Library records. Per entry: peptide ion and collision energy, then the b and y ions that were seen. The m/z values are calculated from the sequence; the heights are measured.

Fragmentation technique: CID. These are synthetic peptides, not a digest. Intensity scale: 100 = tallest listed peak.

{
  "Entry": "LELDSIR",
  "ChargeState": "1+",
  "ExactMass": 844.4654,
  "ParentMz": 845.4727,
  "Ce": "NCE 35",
  "mz": [243.134,288.203,356.218,375.235,471.245,490.262,558.277,603.346,671.361,732.389],
  "intensity": [1,1,2,73,5,6,8,100,2,5],
  "ion": ["b2","y2","b3","y3","b4","y4","b5","y5","b6","y6"]
}

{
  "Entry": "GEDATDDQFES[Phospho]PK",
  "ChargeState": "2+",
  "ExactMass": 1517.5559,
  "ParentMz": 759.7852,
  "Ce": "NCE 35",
  "mz": [244.166,302.098,373.135,408.170,411.164,474.183,523.197,540.207,573.721,589.210,609.240,666.753,687.275,704.237,731.274,815.333,832.296,930.360,979.364,1045.387,1108.406,1146.435,1217.472,1275.405,1332.499,1372.458],
  "intensity": [21,12,32,6,58,32,3,14,19,44,16,40,67,30,83,16,22,57,12,97,18,100,23,1,7,3],
  "ion": ["y2","b3","b4","y6++","y3","b5","y8++","y4","y9++","b6","y10++","y11++","y5","b7","y12++","y6","b8","y7","b9","y8","b10","y9","y10","b11","y11","b12"]
}

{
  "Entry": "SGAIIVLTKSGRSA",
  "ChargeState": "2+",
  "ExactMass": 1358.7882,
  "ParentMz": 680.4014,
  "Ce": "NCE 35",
  "mz": [216.098,329.182,390.210,410.238,442.266,459.772,477.242,485.800,514.311,516.314,541.334,572.856,592.362,605.337,608.375,635.878,636.885,654.419,706.384,755.466,819.468,883.561,918.537,970.593,1031.621],
  "intensity": [4,15,7,4,13,6,34,1,3,15,16,19,21,23,5,100,32,9,35,6,45,4,43,5,18],
  "ion": ["b3","b4","y4","y8++","b5","y9++","y5","b10++","b11++","y10++","b6","y11++","b12++","y6","y12++","b13++","y13++","b7","y7","b8","y8","b9","y9","b10","y10"]
}

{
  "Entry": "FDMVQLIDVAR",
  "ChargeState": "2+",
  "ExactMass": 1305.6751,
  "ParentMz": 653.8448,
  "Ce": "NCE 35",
  "mz": [246.156,263.103,345.224,394.143,407.743,457.277,460.251,493.212,522.797,573.336,580.311,621.270,686.420,734.354,814.478,847.438,913.547,962.465,1044.587,1061.534,1132.571,1159.614],
  "intensity": [10,8,10,26,3,2,61,31,16,66,3,24,54,33,100,34,27,7,13,10,13,3],
  "ion": ["y2","b2","y3","b3","y7++","y8++","y4","b4","y9++","y5","y10++","b5","y6","b6","y7","b7","y8","b8","y9","b9","b10","y10"]
}